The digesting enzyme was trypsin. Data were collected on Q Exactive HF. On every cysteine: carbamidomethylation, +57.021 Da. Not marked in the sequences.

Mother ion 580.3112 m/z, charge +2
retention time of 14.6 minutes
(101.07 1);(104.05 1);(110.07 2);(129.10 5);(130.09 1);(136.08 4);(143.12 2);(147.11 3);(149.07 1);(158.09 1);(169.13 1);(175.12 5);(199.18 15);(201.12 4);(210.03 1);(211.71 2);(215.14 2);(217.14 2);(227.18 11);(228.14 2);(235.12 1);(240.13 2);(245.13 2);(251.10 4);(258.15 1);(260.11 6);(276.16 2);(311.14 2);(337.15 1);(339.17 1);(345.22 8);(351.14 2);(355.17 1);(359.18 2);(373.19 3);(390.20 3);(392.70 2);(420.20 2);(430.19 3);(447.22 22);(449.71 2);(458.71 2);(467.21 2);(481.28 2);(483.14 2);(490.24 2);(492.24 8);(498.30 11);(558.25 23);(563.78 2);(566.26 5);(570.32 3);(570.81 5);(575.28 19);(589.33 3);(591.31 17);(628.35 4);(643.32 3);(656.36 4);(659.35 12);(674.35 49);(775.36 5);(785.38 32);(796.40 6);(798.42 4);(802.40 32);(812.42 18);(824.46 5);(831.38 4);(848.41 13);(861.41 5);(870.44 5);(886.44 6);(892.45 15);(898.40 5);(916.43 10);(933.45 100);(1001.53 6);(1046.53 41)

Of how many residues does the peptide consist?
Residues: 10.

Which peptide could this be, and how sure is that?
1. ILMQVQGNEK [confident]

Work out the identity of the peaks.
- 101.07: imm Q
- 104.05: imm M
- 129.10: y(1)-H2O
- 130.09: y(1)-NH3
- 147.11: y(1)
- 199.18: a(2)
- 217.14: int. LM-CO
- 227.18: b(2)
- 228.14: int. QV
- 245.13: int. LM
- 258.15: y(2)-H2O
- 260.11: int. MQ
- 359.18: int. MQV
- 390.20: y(3)
- 392.70: y(7)-H2O++
- 447.22: y(4)
- 458.71: y(8)-NH3++
- 558.25: y(5)-NH3
- 575.28: y(5)
- 674.35: y(6)
- 785.38: y(7)-NH3
- 802.40: y(7)
- 933.45: y(8)
- 1046.53: y(9)

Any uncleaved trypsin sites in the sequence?
No.

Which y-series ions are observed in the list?
y1, y3, y4, y5, y6, y7, y8 and y9.

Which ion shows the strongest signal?
The peak at m/z 933.45 belongs to y(8), i.e. the last 8 residues (MQVQGNEK), charge 1+.